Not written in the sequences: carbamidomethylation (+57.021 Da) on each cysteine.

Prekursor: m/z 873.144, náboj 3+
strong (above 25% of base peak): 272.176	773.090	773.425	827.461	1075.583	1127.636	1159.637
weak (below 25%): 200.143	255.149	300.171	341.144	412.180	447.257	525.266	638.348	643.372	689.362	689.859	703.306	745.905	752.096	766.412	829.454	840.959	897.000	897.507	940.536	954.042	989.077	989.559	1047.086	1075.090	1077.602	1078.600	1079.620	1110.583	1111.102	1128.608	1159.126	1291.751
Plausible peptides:
* WLPAGDALLQ[Deamidated]M[Oxidation]ITIHLPSPVTAQK - very likely, 85%
Modified residues: deamidation on Q10 and oxidation on M11 | Calculated monoisotopic mass: 2616.3985 Da | Matched intensity: 68% | Observed mass: 2616.410 Da | Order not fixed by the main ion series: W1-L2, Q10-I12, T13-I14, P17-S18, P19-V20, T21-K24
Peak assignments:
- 447.257: y4
- 643.372: y6
- 827.461: y8
- 940.536: y9
- 1077.602: y10
- 1291.751: y12
- 840.959: y15^2+
- 897.507: y16^2+
- 954.042: y17^2+
- 989.559: y18^2+
- 1047.086: y19^2+
- 1075.583: y20^2+
- 1111.102: y21^2+
- 1159.637: y22^2+
- 773.425: y22^3+
- 300.171: b2
- 1127.636: y22-64^2+
- 272.176: a2
- 341.144: int PAGD
- 525.266: int PAGDAL
- 1078.600: y10 iso1

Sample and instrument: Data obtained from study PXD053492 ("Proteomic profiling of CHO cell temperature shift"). The sample derives from Cricetulus griseus. Sample conditions: strain: CHO-K1 (monoclonal antibody producing); material: cells; medium: SFM-II; treatment: 37 °C (no shift). The enzyme used for digestion was trypsin. Acquired on Orbitrap Eclipse with HCD.